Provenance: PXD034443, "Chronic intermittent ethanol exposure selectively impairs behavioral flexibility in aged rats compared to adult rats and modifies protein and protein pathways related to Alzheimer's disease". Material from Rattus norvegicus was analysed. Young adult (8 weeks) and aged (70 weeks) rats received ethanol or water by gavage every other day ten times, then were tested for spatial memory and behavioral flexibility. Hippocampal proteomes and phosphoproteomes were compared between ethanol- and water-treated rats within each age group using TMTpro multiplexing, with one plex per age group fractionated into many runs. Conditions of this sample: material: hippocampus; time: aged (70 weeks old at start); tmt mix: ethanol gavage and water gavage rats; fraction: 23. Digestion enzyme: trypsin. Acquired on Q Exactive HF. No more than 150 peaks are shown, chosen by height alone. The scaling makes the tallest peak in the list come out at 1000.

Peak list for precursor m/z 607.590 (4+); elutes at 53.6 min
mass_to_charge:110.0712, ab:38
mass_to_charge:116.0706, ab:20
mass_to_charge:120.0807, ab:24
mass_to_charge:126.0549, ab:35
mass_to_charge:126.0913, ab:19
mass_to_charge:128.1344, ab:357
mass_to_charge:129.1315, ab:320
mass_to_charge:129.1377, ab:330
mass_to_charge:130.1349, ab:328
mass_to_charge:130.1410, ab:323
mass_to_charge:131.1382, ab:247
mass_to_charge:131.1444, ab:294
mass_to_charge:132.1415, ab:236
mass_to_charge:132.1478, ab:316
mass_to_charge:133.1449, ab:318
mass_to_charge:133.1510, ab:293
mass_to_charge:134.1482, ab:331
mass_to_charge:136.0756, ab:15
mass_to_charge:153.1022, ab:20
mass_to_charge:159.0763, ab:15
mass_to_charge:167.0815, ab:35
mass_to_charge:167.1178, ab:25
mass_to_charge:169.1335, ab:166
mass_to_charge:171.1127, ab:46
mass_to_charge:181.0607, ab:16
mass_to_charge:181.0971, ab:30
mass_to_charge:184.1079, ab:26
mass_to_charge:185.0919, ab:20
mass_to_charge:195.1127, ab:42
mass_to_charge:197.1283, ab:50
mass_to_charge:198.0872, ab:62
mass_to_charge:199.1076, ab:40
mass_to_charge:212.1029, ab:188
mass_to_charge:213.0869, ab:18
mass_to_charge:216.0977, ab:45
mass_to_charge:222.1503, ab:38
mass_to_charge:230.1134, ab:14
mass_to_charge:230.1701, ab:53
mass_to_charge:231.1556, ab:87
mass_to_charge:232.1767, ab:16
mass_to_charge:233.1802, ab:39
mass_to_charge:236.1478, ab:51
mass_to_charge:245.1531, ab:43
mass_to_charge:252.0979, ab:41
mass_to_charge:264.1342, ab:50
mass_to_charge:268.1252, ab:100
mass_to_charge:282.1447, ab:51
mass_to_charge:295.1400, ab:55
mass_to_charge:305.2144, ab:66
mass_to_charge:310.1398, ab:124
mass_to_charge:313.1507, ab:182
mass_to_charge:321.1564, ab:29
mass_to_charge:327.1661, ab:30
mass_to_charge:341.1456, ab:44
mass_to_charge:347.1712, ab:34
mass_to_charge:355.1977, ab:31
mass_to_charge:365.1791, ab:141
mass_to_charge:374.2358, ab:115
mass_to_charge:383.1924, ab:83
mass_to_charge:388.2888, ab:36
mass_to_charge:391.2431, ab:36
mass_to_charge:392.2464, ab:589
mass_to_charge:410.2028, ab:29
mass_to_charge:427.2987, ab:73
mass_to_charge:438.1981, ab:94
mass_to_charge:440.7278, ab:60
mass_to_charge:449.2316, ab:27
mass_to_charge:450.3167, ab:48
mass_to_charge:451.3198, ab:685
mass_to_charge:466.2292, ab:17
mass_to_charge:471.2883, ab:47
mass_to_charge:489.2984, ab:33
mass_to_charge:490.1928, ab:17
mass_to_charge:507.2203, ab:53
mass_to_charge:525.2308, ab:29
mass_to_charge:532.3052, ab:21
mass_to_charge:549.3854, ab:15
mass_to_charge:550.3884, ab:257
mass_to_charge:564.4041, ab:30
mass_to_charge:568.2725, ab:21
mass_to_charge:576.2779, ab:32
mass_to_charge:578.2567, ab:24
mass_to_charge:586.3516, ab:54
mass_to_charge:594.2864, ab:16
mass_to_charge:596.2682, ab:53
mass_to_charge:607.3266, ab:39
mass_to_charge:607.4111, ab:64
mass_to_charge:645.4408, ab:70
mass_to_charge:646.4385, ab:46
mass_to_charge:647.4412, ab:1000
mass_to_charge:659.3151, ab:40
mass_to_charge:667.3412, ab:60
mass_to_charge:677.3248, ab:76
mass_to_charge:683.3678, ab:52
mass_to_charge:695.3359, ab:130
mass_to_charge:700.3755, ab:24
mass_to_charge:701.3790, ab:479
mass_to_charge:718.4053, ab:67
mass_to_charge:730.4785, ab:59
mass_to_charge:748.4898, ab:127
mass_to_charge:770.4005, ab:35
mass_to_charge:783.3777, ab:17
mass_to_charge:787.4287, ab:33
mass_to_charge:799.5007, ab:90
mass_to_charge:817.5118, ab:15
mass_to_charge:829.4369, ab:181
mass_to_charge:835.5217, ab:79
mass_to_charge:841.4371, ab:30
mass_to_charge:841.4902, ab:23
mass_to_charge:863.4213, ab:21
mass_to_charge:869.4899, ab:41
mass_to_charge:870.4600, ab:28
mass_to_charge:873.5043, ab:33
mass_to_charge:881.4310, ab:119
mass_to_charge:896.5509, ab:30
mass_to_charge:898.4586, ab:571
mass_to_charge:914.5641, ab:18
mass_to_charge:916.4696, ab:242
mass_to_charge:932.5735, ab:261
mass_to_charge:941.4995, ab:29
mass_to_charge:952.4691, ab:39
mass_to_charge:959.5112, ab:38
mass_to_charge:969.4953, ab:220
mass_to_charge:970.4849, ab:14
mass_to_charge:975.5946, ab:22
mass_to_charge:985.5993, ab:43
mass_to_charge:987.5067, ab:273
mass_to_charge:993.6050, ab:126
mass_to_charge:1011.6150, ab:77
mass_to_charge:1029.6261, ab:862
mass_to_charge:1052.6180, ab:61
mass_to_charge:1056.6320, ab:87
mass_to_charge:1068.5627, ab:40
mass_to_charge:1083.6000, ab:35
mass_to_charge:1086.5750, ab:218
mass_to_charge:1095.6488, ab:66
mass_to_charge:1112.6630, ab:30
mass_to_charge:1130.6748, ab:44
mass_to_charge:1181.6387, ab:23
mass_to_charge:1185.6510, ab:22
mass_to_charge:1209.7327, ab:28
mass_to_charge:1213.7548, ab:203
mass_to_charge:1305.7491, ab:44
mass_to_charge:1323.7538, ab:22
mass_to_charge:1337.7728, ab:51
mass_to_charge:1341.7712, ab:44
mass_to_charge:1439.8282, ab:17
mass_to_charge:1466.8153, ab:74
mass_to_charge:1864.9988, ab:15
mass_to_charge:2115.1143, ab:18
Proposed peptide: (+304.21)-SPPDQSAVPNTPPSTPVK(+304.21) 0.99
Mods: a TMTpro tag on the N-terminus and a TMTpro tag on K18
Formula: C95[13C]14H177N23[15N]4O34
Calculated mass: 2426.3302 Da
Share of listed intensity explained: 77%
Precursor neutral mass: 2426.331 Da
What each peak is: 647.44: y3; 1029.63: y7; 451.32: y1; 392.25: b1; 898.46: b6-H2O; 701.38: b4; 128.13: reporter ion; 134.15: reporter ion; 129.14: reporter ion; 130.13: reporter ion; 130.14: reporter ion; 129.13: reporter ion; 133.14: reporter ion; 132.15: reporter ion; 131.14: reporter ion; 133.15: reporter ion; 987.51: b7; 932.57: y6; 550.39: y2; 131.14: reporter ion; 916.47: b6; 132.14: reporter ion; 969.50: b7-H2O; 1086.58: b8; 212.10: int PN; 313.15: int PNT; 829.44: b5; 169.13: int VP-CO; 748.49: y4; 310.14: int PPD; 438.20: int PPDQ; 383.19: int TPPS; 835.52: y5; 1011.62: y7-H2O; 305.21: tag ion; 198.09: int QS-H2O; 730.48: y4-H2O; 295.14: int PNT-H2O; 586.35: b3; 596.27: int PPDQSA; 683.37: b4-H2O; 282.14: int PPS; 264.13: int PPS-H2O; 197.13: int VP; 471.29: b2-H2O; 171.11: int AV; 216.10: int QS; 1341.77: y10; 341.15: int PDQ; 1130.67: y8; 195.11: int PP; 199.11: int TP; 1068.56: b8-H2O; 959.51: a7; 167.08: int PS-H2O; 489.30: b2; 355.20: int SAVP; 1112.66: y8-H2O; 181.10: int TP-H2O; 525.23: int PPDQS; 410.20: int PNTP; 184.11: int PN-CO; 167.12: int PP-CO; 1323.75: y10-H2O; 185.09: int PS; 914.56: y6-H2O; 213.09: int PD; 594.29: int PNTPPS; 159.08: int SA; 817.51: y5-H2O; 970.48: b7-NH3